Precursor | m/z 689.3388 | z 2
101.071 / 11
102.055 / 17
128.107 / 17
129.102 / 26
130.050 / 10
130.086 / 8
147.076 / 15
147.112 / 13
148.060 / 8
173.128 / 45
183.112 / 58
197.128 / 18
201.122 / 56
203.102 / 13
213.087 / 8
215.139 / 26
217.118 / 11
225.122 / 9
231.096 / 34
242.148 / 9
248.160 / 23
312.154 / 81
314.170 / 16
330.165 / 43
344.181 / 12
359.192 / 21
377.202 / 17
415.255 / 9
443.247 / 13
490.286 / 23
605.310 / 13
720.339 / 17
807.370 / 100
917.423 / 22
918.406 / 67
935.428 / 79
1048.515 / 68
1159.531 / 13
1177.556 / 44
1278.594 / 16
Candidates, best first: {"VTEIQSDDIETK": 0.99}
Modifications: none
Calculated monoisotopic mass: 1376.6671 Da
Bonds covered: 11 of 11
Source protein: Extracellular solute-binding protein (GXM18_25160, A0ABX6JE70)
Assigned peaks:
  147.112 y1
  248.160 y2
  377.202 y3
  490.286 y4
  605.310 y5
  720.339 y6
  807.370 y7
  935.428 y8
  1048.515 y9
  1177.556 y10
  1278.594 y11
  201.122 b2
  330.165 b3
  443.247 b4
  129.102 y1-H2O
  130.086 y1-NH3
  359.192 y3-H2O
  917.423 y8-H2O
  918.406 y8-NH3
  183.112 b2-H2O
  312.154 b3-H2O
  173.128 a2
  415.255 a4
  203.102 int TE-CO
  213.087 int TE-H2O
  231.096 int TE
  242.148 int IQ
  344.181 int TEI
  101.071 immonium Q
  102.055 immonium E

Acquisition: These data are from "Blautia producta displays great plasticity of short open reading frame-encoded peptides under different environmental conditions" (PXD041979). The sample originates from Blautia producta ATCC 27340 = DSM 2950. The digesting enzyme was trypsin. Method used for fragmentation: HCD.